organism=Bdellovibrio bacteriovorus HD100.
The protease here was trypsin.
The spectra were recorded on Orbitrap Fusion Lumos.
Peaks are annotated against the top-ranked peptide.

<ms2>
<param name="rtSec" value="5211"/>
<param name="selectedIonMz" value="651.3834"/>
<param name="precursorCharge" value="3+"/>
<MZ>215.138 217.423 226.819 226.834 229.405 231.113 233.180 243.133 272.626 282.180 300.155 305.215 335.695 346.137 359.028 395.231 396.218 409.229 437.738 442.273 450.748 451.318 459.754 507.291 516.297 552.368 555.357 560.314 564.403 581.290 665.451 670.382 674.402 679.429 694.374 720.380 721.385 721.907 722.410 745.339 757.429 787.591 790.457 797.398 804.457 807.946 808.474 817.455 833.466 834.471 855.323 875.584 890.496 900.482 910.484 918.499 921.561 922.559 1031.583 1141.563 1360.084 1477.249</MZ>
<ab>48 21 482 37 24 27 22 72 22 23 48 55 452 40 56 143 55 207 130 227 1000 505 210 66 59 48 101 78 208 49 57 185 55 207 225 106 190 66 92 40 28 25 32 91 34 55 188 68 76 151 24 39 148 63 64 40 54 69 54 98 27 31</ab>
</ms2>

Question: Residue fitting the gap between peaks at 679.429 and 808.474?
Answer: The distance between the peaks is 129.045, which fits the residue mass of glutamate (E), 129.043.

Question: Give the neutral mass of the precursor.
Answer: A neutral mass of 1951.128 Da follows from (m/z − 1.00728) × 3.

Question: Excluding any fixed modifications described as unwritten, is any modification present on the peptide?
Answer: Yes: a TMTpro tag on the N-terminus and a TMTpro tag on K11.

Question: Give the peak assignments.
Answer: 451.318 (y1 +K(tmtpro)) | 564.403 (y2 +L) | 679.429 (y3 +D) | 808.474 (y4 +E) | 921.561 (y5 +L) | 442.273 (b1 +(tmtpro)-H) | 555.357 (b2 +L) | 670.382 (b3 +D) | 335.695 (b3++) | 817.455 (b4 +F) | 409.229 (b4++) | 918.499 (b5 +T) | 459.754 (b5++) | 1031.583 (b6 +L) | 516.297 (b6++) | 790.457 (y4-H2O) | 900.482 (b5-H2O) | 450.748 (b5-H2O++) | 507.291 (b6-H2O++) | 215.138 (internal TL) | 243.133 (internal LE) | 305.215 (whole tag)

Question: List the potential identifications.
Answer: (tmtpro)-HLDFTLLEDLK(tmtpro) (confidence 99%)

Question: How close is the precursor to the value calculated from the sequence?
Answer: The mass error is +0.4 ppm, as the calculated m/z is 651.3831.

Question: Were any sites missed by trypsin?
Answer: There are none.

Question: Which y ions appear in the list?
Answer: y1, y2, y3, y4 and y5.